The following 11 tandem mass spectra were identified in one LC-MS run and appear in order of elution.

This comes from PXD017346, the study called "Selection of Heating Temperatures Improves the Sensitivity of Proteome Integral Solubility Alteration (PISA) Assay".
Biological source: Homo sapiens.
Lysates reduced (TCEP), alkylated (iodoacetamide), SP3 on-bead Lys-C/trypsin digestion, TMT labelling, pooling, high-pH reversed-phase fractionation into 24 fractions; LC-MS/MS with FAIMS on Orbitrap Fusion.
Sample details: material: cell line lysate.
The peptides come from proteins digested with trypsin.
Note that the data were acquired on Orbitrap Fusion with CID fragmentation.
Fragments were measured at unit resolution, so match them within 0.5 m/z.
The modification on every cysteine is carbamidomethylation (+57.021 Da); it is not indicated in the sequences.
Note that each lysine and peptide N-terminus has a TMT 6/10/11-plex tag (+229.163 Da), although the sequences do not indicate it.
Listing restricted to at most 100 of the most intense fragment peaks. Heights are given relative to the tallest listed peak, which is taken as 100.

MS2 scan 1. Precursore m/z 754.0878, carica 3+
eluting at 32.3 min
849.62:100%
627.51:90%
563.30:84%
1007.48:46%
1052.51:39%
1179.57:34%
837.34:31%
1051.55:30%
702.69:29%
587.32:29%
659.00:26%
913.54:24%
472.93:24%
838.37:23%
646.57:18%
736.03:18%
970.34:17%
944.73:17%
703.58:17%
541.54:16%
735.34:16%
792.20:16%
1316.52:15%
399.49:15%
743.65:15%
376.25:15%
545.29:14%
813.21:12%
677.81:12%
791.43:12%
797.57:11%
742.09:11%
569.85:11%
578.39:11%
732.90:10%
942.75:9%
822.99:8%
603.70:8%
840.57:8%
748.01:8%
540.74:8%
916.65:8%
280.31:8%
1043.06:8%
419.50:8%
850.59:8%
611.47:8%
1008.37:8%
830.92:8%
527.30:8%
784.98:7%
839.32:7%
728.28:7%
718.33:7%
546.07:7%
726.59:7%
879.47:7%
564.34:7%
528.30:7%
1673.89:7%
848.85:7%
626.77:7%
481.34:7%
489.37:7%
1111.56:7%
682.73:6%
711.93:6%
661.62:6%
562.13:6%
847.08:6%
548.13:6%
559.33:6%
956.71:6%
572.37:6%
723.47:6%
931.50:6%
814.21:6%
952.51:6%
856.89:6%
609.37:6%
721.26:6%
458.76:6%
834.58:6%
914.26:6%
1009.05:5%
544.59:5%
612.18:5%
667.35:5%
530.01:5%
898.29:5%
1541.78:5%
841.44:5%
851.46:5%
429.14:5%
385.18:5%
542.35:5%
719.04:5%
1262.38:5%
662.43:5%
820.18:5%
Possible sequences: {"KPLFHGDSEIDQLFR": 0.99}
Ions assigned:
y4	563.30
y6	791.43
y8	1007.48
y10	1179.57
y11	1316.52
y11^2	659.00
y14	1673.89
y14^2	837.34
b1	587.32
b3	797.57
b3^2	399.49
b4	944.73
b4^2	472.93
b5^2	541.54
b6^2	569.85
b7^2	627.51
b9^2	735.34
b10^2	792.20
b11^2	849.62
b12^2	913.54
b13^2	970.34
y4-H2O	545.29
b2-NH3	667.35
b11-H2O^2	840.57
a1	559.33
a4	916.65
parent-H2O^3	748.01
y4+i	564.34
y8+i	1008.37

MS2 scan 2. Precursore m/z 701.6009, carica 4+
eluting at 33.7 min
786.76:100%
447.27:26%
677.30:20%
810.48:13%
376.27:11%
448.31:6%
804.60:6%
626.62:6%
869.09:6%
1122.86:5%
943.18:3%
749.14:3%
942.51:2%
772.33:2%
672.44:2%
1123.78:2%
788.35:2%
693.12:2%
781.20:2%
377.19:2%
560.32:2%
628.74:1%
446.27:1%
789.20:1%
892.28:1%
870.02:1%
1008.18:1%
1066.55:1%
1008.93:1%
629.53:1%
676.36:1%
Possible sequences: {"ERFDSNCITPGTEFMDNLAK": 0.90}
Ions assigned:
y1	376.27
y2	447.27
b8^2	626.62
b9^2	677.30
b12^2	804.60
b13^2	869.09
b14^2	942.51
b17^2	1122.86
y5-NH3	772.33
y1+i	377.19
y2+i	448.31

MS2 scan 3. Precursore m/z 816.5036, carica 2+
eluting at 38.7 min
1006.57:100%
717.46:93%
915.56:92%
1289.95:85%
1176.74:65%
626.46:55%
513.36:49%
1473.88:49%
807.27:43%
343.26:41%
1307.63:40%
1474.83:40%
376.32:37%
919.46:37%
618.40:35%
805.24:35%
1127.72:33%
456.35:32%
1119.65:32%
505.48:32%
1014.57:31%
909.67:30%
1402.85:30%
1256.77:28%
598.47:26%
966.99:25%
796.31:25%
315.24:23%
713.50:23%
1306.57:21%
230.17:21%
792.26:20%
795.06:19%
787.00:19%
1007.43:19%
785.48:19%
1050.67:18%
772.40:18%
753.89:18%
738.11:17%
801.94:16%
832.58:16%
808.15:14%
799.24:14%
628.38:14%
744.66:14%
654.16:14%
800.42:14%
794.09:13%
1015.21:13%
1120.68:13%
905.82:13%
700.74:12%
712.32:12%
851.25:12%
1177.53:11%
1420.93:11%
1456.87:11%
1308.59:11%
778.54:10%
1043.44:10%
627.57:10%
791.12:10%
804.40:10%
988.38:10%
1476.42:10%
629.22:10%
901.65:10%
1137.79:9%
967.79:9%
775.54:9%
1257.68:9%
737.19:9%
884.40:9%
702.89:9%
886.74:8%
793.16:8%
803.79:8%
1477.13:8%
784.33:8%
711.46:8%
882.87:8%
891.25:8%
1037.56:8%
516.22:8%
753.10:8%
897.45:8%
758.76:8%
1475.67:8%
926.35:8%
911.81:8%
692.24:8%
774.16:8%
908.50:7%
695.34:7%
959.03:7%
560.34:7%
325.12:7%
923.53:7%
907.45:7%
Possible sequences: {"LLGISSDVIEK": 0.99}
Ions assigned:
y1	376.32
y2	505.48
y3	618.40
y4	717.46
y5	832.58
y6	919.46
y7	1006.57
y8	1119.65
y8^2	560.34
y9	1176.74
y10	1289.95
b1	343.26
b2	456.35
b3	513.36
b4	626.46
b5	713.50
b7	915.56
b8	1014.57
b9	1127.72
b10	1256.77
b5-H2O	695.34
b7-H2O	897.45
a1	315.24
a4	598.47
parent-H2O^2	807.27
b4+i	627.57
y7+i	1007.43
y8+i	1120.68
b10+i	1257.68

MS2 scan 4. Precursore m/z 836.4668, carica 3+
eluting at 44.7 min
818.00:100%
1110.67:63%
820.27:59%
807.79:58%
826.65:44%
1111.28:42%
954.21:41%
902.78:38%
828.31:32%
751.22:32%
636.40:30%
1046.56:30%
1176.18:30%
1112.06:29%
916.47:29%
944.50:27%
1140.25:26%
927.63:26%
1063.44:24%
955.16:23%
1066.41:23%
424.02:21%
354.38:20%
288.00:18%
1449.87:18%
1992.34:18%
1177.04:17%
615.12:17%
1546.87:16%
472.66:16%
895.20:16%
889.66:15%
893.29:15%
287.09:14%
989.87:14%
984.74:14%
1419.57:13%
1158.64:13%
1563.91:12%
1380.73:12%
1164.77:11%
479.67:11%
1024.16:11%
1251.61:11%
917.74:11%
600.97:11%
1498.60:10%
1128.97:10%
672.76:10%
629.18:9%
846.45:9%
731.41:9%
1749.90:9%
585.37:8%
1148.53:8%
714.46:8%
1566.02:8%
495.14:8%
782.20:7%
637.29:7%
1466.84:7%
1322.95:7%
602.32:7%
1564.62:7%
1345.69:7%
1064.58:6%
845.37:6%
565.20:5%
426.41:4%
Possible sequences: {"GLFRAAVPSGASTGIYEALELR": 0.99}
Ions assigned:
y2	288.00
y7	893.29
y9	1063.44
y10	1164.77
y11	1251.61
y14	1466.84
y15	1563.91
y15^2	782.20
y18^2	902.78
y21^2	1111.28
b1	287.09
b6	845.37
b7	944.50
b7^2	472.66
b9^2	565.20
b11^2	629.18
b12^2	672.76
b14^2	751.22
b15^2	807.79
b16^2	889.66
b17^2	954.21
b18^2	989.87
b19^2	1046.56
b20^2	1110.67
b6-NH3	828.31
a7	916.47
y9+i	1064.58

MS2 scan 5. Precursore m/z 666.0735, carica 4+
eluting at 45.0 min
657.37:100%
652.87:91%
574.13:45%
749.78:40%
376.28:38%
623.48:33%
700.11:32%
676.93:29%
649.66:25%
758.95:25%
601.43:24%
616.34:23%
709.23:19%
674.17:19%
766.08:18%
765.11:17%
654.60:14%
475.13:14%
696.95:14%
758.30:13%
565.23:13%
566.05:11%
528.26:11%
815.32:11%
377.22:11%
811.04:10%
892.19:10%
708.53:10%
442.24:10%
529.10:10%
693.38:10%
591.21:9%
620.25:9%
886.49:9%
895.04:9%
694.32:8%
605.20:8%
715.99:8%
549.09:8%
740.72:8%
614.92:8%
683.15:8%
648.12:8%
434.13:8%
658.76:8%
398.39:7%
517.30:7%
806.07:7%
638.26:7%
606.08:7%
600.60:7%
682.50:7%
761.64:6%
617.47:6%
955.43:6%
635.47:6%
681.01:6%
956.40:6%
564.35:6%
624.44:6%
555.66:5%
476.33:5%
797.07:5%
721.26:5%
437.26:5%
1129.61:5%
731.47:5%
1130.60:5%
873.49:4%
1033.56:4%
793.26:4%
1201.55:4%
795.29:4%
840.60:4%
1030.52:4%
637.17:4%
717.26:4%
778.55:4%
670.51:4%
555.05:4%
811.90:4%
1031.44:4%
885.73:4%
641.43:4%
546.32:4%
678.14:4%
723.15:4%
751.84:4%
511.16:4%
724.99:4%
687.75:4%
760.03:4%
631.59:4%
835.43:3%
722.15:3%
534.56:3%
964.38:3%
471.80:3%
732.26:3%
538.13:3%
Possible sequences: {"LVSSPCCIVTSTYGWTANMER": 0.99}
Ions assigned:
y4	549.09
y5	620.25
y6	721.26
y8	964.38
y13^2	758.30
y14^2	815.32
y15^2	895.04
b2	442.24
b4	616.34
b6	873.49
b7	1033.56
b8^2	574.13
b9^2	623.48
b10^2	674.17
b11-H2O^2 or y12^2	708.53
b4+i	617.47

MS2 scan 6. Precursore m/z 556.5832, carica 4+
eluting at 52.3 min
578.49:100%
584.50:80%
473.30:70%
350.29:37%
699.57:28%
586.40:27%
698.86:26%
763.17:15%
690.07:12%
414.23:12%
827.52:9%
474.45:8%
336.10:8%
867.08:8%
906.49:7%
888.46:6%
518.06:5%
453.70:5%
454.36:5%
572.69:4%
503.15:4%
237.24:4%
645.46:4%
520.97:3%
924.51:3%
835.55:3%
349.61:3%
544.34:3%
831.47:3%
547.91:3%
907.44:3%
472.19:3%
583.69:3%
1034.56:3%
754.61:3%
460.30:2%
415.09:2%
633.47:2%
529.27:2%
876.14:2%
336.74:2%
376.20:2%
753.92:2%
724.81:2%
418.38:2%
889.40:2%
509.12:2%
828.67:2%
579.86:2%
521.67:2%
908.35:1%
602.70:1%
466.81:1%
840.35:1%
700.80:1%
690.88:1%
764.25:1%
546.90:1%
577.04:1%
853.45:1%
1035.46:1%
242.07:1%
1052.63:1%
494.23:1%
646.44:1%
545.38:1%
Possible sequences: {"GNAGGIQPDLLISLTAPK": 0.99}
Ions assigned:
y1	376.20
y2	473.30
y3	544.34
y4	645.46
y11^2	698.86
y12^2	763.17
b3	472.19
b4	529.27
b5	586.40
b6^2	350.29
b7	827.52
b11^2	633.47
b16^2	876.14
b3-H2O	454.36
b8-H2O	906.49
b16-H2O^2	867.08
b7^2 or y6-H2O^2	414.23
b12^2 or y11-H2O^2	690.07
y2+i	474.45
y3+i	545.38
y4+i	646.44
b7+i	828.67

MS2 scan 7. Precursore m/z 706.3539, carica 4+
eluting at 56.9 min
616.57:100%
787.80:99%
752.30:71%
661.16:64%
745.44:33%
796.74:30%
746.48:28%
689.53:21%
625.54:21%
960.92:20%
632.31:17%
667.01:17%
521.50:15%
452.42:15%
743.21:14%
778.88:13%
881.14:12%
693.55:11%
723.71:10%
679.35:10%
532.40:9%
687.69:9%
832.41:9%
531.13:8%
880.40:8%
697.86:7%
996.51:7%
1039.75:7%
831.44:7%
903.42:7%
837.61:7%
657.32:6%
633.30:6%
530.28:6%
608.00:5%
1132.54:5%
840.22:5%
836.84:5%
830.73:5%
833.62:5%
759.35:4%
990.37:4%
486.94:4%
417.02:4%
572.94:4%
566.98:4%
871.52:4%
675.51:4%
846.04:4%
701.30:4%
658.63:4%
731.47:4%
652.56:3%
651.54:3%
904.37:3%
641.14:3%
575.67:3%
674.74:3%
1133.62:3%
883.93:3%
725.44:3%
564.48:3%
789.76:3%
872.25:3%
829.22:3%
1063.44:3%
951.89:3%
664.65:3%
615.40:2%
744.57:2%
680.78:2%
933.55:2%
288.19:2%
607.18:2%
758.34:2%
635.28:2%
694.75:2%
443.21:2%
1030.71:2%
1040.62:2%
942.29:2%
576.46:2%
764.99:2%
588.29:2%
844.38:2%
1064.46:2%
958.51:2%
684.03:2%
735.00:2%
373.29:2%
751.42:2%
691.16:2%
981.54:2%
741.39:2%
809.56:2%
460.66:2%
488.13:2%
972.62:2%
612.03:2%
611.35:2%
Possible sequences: {"LNEDMACSVAGITSDANVLTNELR": 0.99}
Ions assigned:
y2	288.19
y4	531.13
y5	632.31
y6	745.44
y7	844.38
y8	958.51
y11^2	616.57
y12^2	667.01
y13^2	723.71
y14^2	752.30
y15^2	787.80
y17^2	880.40
y18^2	960.92
b4	701.30
b5	832.41
b6	903.42
b6^2	452.42
b7	1063.44
b7^2	532.40
b9^2	625.54
b10^2	661.16
b11^2	689.53
b13^2	796.74
y15-NH3^2 or y15-H2O^2	778.88
y5+i	633.30
b6+i	904.37
b7+i	1064.46

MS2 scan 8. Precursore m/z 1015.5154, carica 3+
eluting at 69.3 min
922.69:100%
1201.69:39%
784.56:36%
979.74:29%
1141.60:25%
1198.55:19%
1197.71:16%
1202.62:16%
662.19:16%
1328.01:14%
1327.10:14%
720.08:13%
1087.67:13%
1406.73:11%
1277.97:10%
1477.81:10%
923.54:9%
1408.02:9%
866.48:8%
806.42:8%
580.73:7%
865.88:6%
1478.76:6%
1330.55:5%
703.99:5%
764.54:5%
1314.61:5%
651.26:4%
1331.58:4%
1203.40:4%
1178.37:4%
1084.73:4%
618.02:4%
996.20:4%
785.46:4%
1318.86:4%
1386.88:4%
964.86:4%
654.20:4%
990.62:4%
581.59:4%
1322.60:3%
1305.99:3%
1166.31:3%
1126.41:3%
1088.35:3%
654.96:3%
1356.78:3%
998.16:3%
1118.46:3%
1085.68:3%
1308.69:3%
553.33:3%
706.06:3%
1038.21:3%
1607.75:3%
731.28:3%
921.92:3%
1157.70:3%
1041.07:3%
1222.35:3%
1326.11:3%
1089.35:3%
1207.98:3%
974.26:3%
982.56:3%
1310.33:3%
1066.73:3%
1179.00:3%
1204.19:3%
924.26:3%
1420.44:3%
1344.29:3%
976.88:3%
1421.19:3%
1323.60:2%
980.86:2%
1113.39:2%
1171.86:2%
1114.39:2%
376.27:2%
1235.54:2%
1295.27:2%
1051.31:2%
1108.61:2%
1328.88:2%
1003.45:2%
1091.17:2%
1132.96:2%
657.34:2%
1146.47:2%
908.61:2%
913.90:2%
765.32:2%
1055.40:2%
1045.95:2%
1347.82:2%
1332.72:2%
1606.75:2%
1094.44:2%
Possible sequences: {"RIDQSEFEGFEYINPLLLSTEESV": 0.99}
Ions assigned:
y6	651.26
y7	764.54
y9	990.62
y10	1087.67
y11	1201.69
y13	1477.81
y14	1606.75
b10^2	720.08
b11^2	784.56
b13^2	922.69
b14^2	979.74
b16^2	1084.73
b18^2	1197.71
y11+i	1202.62
y13+i	1478.76

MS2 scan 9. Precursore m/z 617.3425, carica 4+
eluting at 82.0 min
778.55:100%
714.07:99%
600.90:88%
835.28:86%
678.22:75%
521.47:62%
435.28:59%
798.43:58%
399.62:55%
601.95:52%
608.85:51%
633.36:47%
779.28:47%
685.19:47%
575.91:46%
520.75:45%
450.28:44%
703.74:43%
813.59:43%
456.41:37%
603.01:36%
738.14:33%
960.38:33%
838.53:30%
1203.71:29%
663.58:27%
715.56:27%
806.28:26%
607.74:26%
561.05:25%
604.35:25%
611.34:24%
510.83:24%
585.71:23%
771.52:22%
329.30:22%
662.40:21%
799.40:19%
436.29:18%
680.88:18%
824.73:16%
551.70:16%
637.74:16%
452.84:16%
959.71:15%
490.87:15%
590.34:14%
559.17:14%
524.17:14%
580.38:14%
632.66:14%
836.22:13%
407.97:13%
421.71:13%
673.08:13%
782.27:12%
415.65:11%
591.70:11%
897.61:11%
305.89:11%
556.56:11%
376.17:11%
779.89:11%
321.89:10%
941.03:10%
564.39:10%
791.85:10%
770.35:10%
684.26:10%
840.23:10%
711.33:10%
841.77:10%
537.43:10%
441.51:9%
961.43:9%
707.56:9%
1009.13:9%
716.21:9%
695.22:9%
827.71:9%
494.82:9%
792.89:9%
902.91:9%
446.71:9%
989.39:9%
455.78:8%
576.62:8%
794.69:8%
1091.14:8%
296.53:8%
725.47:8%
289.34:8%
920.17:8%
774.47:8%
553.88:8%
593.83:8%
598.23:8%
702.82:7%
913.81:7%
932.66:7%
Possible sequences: {"VPTTGIIEYPFDLENIIFR": 0.99}
Ions assigned:
y3	435.28
y5	662.40
y10^2	632.66
y11^2	714.07
y12^2	778.55
y13^2	835.28
y15^2	920.17
b1	329.30
b5	685.19
b6	798.43
b9	1203.71
b13^2	838.53
b14^2	902.91
b15^2	960.38
y6-NH3	774.47
y3+i	436.29
b6+i	799.40

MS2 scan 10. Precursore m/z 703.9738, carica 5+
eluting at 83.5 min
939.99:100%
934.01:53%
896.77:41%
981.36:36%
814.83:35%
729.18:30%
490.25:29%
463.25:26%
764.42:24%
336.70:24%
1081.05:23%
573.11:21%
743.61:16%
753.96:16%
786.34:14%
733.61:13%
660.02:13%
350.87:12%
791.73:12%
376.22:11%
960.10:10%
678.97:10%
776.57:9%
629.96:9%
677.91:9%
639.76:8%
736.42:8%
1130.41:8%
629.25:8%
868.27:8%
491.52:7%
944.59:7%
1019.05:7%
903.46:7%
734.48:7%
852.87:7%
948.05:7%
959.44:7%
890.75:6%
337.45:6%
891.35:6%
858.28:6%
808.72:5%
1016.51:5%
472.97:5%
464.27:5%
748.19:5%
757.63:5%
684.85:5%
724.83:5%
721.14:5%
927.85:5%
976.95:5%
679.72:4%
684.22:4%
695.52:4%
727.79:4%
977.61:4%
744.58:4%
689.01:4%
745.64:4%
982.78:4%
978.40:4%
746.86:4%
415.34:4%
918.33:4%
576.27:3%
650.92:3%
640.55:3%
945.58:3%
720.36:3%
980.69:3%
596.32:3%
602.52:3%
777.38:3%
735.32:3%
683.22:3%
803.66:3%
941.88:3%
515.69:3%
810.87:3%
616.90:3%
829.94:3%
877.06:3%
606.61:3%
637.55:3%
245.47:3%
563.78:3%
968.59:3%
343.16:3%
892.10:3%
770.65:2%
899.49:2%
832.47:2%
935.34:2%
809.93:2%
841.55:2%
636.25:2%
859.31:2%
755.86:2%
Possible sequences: {"IM(+15.99)PLEDMNEFTTHILEVINAHM(+15.99)VLSK": 0.95}
Ions assigned:
y1	376.22
y2	463.25
y3	576.27
y8^2	573.11
y11^2	743.61
y18^3	776.57
y19^3	814.83
y21^3	896.77
b1	343.16
b2	490.25
b4^2	350.87
b6	944.59
b9^2	660.02
y17^3 or b10^2	733.61
y2+i	464.27
b6+i	945.58

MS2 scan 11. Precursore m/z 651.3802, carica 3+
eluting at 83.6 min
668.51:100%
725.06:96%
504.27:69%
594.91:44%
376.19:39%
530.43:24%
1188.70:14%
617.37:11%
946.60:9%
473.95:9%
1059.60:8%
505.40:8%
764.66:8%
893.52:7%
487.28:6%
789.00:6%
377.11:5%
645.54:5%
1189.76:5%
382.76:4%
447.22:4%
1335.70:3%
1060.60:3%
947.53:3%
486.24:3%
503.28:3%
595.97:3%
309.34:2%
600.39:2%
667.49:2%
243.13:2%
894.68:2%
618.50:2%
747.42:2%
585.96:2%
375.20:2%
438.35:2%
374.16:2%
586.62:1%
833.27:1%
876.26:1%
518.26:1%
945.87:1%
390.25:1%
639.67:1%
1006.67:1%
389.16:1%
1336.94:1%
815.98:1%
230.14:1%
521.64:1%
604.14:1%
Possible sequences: {"NLFDNLIEFLQK": 0.99}
Ions assigned:
y1	376.19
y2	504.27
y3	617.37
y3^2	309.34
y4	764.66
y4^2	382.76
y5	893.52
y5^2	447.22
b6	946.60
b6^2	473.95
b7	1059.60
b7^2	530.43
b8	1188.70
b8^2	594.91
b9	1335.70
b9^2	668.51
b10^2	725.06
b11^2	789.00
y2-H2O	486.24
y2-NH3	487.28
y3-NH3	600.39
parent-H2O^3	645.54
y1+i	377.11
y2+i	505.40
y3+i	618.50
y5+i	894.68
b6+i	947.53
b7+i	1060.60
b8+i	1189.76